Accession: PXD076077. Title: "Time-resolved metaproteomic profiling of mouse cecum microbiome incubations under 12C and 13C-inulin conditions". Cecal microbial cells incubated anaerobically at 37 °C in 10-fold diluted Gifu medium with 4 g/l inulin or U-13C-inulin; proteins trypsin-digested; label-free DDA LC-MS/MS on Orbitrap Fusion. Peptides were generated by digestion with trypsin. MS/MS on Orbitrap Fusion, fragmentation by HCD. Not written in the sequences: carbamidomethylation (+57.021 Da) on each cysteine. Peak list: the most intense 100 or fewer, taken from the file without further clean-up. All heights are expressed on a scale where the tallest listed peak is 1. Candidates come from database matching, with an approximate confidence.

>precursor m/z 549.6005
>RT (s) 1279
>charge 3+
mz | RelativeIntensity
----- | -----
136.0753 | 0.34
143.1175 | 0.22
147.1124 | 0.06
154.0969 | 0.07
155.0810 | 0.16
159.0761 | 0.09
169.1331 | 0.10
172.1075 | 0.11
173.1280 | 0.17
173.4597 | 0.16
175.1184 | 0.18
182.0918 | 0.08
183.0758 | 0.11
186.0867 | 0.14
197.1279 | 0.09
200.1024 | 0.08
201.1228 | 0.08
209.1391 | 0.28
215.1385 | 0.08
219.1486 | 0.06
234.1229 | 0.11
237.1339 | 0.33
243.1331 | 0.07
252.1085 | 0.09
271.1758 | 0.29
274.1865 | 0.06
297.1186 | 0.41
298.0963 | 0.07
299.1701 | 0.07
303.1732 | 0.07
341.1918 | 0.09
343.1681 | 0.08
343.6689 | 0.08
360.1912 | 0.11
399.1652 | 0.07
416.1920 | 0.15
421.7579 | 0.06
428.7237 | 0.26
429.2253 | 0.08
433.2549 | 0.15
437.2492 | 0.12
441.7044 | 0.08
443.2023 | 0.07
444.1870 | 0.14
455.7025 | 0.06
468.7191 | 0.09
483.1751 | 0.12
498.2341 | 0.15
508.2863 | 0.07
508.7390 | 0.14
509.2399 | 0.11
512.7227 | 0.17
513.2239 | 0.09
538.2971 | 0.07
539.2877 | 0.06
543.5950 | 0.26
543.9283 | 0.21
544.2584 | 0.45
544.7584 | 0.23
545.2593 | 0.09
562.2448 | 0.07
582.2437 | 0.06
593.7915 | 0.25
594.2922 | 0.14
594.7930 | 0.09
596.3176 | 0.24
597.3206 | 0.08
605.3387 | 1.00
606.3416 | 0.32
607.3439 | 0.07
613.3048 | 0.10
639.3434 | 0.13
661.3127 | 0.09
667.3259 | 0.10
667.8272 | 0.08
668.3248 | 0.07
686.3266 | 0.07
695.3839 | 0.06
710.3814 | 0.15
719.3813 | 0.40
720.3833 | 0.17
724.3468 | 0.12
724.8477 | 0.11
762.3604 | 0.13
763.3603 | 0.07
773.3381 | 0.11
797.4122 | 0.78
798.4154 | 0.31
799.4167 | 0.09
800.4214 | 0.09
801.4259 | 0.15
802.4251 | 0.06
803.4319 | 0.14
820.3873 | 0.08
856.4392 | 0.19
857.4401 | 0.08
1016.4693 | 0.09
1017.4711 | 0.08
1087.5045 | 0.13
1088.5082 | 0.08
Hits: {"QANFVACHNPAYVR": "firm, 99%"}
Calculated mass: 1645.7783 Da; Matched intensity: 55%; Backbone bonds with an ion: 12 of 13; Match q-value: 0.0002; Residues whose order the peaks leave open: Q1-A2
Assignments: 136.0753 is imm. Y; 172.1075 is a2; 175.1184 is y1; 182.0918 is b2-H2O; 183.0758 is b2-NH3; 200.1024 is b2; 252.1085 is int HN; 274.1865 is y2; 297.1186 is b3-NH3; 298.0963 is int CH; 303.1732 is y5^2; 360.1912 is y6^2; 428.7237 is y7^2; 429.2253 is y7^2 M+1; 437.2492 is y3; 443.2023 is b4-H2O; 444.1870 is b4-NH3; 455.7025 is b8-H2O^2; 483.1751 is int ACHN; 508.2863 is y4; 508.7390 is y8^2; 509.2399 is y8^2 M+1; 512.7227 is b9-H2O^2; 513.2239 is b9-H2O^2 M+1; 543.5950 is parent-H2O^3; 543.9283 is parent-H2O^3 M+1; 544.2584 is y9^2; 544.7584 is y9^2 M+1; 545.2593 is y9^2 M+2; 593.7915 is y10^2; 594.2922 is y10^2 M+1; 594.7930 is y10^2 M+2; 605.3387 is y5; 606.3416 is y5 M+1; 607.3439 is y5 M+2; 613.3048 is b6-H2O; 667.3259 is y11^2; 667.8272 is y11^2 M+1; 668.3248 is y11^2 M+2; 719.3813 is y6; 720.3833 is y6 M+1; 724.3468 is y12^2; 724.8477 is y12^2 M+1; 773.3381 is b7-H2O; 856.4392 is y7; 857.4401 is y7 M+1; 1016.4693 is y8; 1017.4711 is y8 M+1; 1087.5045 is y9; 1088.5082 is y9 M+1
Probably mixed in: GAGISATYTVR, charge 2, m/z 548.29; its peaks: 186.0867 is b3; 299.1701 is b4; 538.2971 is y4; 639.3434 is y5; 710.3814 is y6; 797.4122 is y7